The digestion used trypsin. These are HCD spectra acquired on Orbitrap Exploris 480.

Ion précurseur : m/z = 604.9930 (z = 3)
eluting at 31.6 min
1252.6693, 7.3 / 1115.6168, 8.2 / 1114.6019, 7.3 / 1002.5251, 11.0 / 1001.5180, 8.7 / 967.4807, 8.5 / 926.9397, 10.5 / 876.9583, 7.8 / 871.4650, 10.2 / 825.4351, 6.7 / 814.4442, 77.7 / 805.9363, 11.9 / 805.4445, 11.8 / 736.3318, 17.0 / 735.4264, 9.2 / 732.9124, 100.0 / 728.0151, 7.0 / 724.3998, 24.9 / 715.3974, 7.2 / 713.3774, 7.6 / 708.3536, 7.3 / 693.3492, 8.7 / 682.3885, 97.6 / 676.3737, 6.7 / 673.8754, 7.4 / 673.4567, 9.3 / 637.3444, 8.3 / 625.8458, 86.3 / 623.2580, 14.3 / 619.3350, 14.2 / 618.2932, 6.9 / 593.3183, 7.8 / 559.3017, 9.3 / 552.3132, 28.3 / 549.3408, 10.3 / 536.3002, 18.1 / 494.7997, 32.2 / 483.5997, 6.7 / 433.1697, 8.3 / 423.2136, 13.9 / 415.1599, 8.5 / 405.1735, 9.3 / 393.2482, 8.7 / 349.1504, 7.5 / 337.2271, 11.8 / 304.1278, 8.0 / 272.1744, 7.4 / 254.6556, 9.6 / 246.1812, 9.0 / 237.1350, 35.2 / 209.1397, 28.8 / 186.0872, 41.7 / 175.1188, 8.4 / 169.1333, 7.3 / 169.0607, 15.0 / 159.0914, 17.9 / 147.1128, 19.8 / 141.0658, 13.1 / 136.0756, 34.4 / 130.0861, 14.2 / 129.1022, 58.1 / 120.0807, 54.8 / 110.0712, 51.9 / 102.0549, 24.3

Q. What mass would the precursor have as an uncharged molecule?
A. Multiplying (m/z − 1.00728) by 3 gives a neutral mass of 1811.957 Da.

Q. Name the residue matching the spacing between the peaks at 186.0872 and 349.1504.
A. A difference of 163.0632 is observed; it matches tyrosine (Y), residue mass 163.0633.

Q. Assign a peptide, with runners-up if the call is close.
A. ANYTLFDLSDKLRTR - firm, 99%

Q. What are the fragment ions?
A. 175.1188 = y1, 337.2271 = y5++, 494.7997 = y8++, 552.3132 = y9++, 625.8458 = y10++, 682.3885 = y11++, 732.9124 = y12++, 814.4442 = y13++, 871.4650 = y14++, 186.0872 = b2, 349.1504 = b3, 673.8754 = y11-NH3++, 724.3998 = y12-NH3++, 805.4445 = y13-H2O++, 805.9363 = y13-NH3++, 169.0607 = b2-NH3, 433.1697 = b4-NH3, 120.0807 = imm(F), 136.0756 = imm(Y)
Probably co-isolated: HVWLTESNPVHIEHWGVFVK/4 at m/z 604.32, with 147.1128 = y1, 237.1350 = b2, 246.1812 = y2, 393.2482 = y3, 423.2136 = b3, 536.3002 = b4, 549.3408 = y5, 637.3444 = b5, 1001.5180 = y8, 1114.6019 = y9